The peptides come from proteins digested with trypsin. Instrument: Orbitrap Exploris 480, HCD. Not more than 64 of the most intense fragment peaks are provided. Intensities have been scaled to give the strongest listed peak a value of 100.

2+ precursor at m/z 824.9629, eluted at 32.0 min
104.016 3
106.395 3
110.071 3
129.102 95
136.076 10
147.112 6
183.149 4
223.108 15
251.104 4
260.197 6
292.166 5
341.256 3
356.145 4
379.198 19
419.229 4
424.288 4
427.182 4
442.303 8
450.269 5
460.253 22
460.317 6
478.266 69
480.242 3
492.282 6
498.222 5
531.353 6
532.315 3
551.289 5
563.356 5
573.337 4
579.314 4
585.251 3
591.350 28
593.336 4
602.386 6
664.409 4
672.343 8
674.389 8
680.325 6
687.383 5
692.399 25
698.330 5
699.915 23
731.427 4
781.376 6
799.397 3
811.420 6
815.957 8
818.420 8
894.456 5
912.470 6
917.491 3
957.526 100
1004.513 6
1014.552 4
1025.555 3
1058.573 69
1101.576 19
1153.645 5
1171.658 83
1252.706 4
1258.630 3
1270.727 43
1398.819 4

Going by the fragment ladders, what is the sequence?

Charge 2+ and m/z 824.9629 put the neutral mass of the precursor at 1647.911 Da.

The y-ion series, read from the C-terminus, with a start of 19.018 (water plus a proton):
y1 147.112: +128.094 = K
y2 260.197: +113.085 = L/I
y4 460.317: +200.120 = perhaps L/I + S, or T + V (order unknown)
y5 531.353: +71.036 = A
y6 602.386: +71.033 = A
y7 731.427: +129.041 = E
y9 957.526: +226.099 = perhaps E + P (order unknown)
y10 1058.573: +101.047 = T
y11 1171.658: +113.085 = L/I
y12 1270.727: +99.069 = V
y13 1398.819: +128.092 = K
Delta mass, final y ion to intact peptide (MH+): 250.10 = perhaps S + Y (order unknown)

From the N-terminus, the b series, with one proton (1.007) as its origin:
b2 251.104: +250.097 = perhaps C + F, or S + Y (order unknown)
b3 379.198: +128.094 = K
b4 478.266: +99.068 = V
b5 591.350: +113.084 = L/I
b6 692.399: +101.049 = T

Putting the steps together: [250.097]KVLT[226.099]EAA[200.120]LK. This is not a full sequence. I and L are not distinguished.

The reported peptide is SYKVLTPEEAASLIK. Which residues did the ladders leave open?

250.097 = SY (calculated 250.095)
226.099 = PE (calculated 226.095)
200.120 = SL (calculated 200.116)
Its calculated mass is 1647.908 Da, and the precursor gives 1647.911.

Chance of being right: 99%
Fragment annotation: 147.112 y1, 260.197 y2, 460.317 y4, 531.353 y5, 602.386 y6, 731.427 y7, 957.526 y9, 1058.573 y10, 1171.658 y11, 1270.727 y12, 1398.819 y13, 699.915 y13^2, 251.104 b2, 379.198 b3, 478.266 b4, 591.350 b5, 692.399 b6, 129.102 y1-18, 442.303 y4-18, 1153.645 y11-18, 1252.706 y12-18, 460.253 b4-18, 573.337 b5-18, 674.389 b6-18, 1258.630 b12-18, 223.108 a2, 450.269 a4, 563.356 a5, 815.957 p-18^2, 292.166 internal-YK, 341.256 internal-KVL, 356.145 internal-PEE, 427.182 internal-PEEA, 498.222 internal-PEEAA, 585.251 internal-PEEAAS, 136.076 Imm-Y